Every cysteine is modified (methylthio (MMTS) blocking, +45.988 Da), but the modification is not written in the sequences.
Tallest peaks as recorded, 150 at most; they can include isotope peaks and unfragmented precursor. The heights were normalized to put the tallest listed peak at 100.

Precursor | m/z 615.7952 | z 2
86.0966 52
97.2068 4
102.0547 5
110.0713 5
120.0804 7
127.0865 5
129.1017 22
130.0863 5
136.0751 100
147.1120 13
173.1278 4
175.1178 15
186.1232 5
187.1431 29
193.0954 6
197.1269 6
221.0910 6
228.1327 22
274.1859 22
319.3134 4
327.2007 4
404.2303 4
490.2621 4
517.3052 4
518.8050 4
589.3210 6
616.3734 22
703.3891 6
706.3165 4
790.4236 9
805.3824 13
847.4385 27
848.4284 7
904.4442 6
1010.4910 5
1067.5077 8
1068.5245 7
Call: YGYGSWTQIR (confidence 90%)
Mods: none | Formula: C57H79N15O16 | Calculated monoisotopic mass: 1229.5829 Da | Matched intensity: 50% | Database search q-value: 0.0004 | Protein's organism: Saccharomyces cerevisiae | Order not shown by the fragments: T7-I9
Assigned peaks: 86.0966 = L/I immonium | 136.0751 = Y immonium | 175.1178 = y1+ | 193.0954 = a2+ | 221.0910 = b2+ | 517.3052 = y4+ | 703.3891 = y5+ | 790.4236 = y6+ | 847.4385 = y7+ | 1010.4910 = y8+ | 1067.5077 = y9+

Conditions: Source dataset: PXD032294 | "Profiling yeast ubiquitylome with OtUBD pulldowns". The sample material stems from Saccharomyces cerevisiae. Sample details: material: whole cell lysate, affinity pulldown eluate; medium: YPD; time: mid-exponential phase. The proteins were cleaved with trypsin. The spectra were recorded on Q Exactive.